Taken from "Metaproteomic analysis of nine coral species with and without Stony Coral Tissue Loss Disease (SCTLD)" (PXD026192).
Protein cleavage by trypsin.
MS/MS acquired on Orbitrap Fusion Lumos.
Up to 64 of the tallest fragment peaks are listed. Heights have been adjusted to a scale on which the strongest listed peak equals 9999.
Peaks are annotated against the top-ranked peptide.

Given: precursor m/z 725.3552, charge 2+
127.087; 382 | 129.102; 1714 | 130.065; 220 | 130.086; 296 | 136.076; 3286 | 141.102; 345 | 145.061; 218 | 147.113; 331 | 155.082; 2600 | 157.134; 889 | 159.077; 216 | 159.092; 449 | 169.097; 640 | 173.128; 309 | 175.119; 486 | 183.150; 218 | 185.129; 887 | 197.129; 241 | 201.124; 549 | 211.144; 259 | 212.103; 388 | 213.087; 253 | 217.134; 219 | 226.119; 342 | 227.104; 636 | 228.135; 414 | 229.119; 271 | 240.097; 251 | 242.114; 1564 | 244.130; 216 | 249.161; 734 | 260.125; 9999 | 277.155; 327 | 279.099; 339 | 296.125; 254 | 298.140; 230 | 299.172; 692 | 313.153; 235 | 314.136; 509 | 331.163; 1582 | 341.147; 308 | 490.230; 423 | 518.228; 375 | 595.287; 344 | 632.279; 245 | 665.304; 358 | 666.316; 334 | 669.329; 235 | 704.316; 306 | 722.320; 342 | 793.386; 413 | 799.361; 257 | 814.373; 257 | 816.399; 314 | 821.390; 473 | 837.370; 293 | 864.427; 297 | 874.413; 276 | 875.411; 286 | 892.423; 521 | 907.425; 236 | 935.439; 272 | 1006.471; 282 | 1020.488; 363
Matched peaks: 260.13 y3; 155.08 internal PG; 331.16 y4; 242.11 y3-H2O; 157.13 a2; 185.13 b2; 299.17 b3; 169.10 internal AP; 227.10 internal PE; 314.14 internal PES; 228.14 internal IN; 212.10 internal NP; 127.09 internal PG-CO; 518.23 internal PESGF; 1020.49 b10; 141.10 internal AP-CO; 226.12 internal APG; 816.40 b8; 341.15 internal NPE; 799.36 b8-NH3; 296.13 internal PES-H2O; 907.43 y10-H2O; 313.15 y4-H2O; 669.33 b7; 145.06 y2-H2O
Leading candidate: AINPESGFFGVAPGS
ID confidence: 0.99
Mods: none